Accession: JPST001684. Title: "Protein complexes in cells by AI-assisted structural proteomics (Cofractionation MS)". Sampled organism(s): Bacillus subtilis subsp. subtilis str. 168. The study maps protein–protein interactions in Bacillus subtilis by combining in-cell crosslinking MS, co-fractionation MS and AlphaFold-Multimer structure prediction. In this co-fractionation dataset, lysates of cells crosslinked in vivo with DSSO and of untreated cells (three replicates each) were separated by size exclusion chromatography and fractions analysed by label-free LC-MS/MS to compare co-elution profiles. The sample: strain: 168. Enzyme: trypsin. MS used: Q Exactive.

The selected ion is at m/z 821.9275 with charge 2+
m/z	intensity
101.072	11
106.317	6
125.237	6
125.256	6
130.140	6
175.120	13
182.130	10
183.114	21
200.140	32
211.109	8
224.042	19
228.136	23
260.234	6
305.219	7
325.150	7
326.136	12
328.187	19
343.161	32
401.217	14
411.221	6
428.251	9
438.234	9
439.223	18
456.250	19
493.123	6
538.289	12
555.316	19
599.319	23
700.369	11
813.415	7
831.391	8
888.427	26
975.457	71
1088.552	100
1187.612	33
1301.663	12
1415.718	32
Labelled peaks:
- y1, 175.120
- y3, 401.217
- y5, 599.319
- y6, 700.369
- y7, 831.391
- y8, 888.427
- y9, 975.457
- y10, 1088.552
- y11, 1187.612
- y13, 1415.718
- b2, 228.136
- b3, 343.161
- b4, 456.250
- b5, 555.316
- b2-NH3, 211.109
- b3-H2O, 325.150
- b3-NH3, 326.136
- b4-H2O, 438.234
- b4-NH3, 439.223
- b5-NH3, 538.289
- a1, 101.072
- a2, 200.140
- a4, 428.251
- precursor-NH3++, 813.415
- int(VDL), 328.187
Likeliest peptide: QVDLVLSGMTPTPER
Confidence in the match: 99%
Molecular formula: C70H119N19O24S; Matched intensity: 84%; Bonds covered: 11 of 14; Source protein: Arginine-binding extracellular protein ArtP (artP, P54535); Location: 90-104; Taxon: Bacillus subtilis; Stretches of unproven order: Q1-V2, P11-T12, P13-E14